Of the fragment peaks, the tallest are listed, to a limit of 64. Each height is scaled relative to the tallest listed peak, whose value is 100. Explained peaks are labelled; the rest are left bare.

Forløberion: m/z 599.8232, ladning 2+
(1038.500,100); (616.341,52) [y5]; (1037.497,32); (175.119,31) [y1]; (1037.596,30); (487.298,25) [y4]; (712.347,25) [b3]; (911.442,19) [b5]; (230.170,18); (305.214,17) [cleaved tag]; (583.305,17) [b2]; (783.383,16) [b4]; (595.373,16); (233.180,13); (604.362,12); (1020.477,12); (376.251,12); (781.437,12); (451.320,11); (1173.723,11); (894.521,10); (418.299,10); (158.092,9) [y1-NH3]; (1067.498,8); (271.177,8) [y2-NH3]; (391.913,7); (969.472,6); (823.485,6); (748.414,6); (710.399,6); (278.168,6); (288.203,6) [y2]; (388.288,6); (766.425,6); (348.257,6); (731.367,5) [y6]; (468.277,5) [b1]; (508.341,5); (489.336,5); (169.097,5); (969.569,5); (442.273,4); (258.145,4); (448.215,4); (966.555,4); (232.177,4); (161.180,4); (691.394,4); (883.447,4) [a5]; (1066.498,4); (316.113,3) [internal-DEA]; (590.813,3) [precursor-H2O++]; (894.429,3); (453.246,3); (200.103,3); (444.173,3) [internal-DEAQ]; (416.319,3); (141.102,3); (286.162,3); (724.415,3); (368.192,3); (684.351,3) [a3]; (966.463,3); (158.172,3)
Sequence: (tmtpro)-YDEAQLR - 99%
Mass error: +0.3 ppm
Intensity explained: 36%
Bond coverage: 6 of 6
Measured neutral mass: 1197.632 Da
Order not fixed by the main ion series: none

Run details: Biological source: Mus musculus. Recorded for this sample: strain: C57BL/6J; genotype: wild type; mixed in run: ages 6, 15, 24 and 30 months. The protein sample was treated with trypsin for digestion. Source instrument: Orbitrap Fusion Lumos.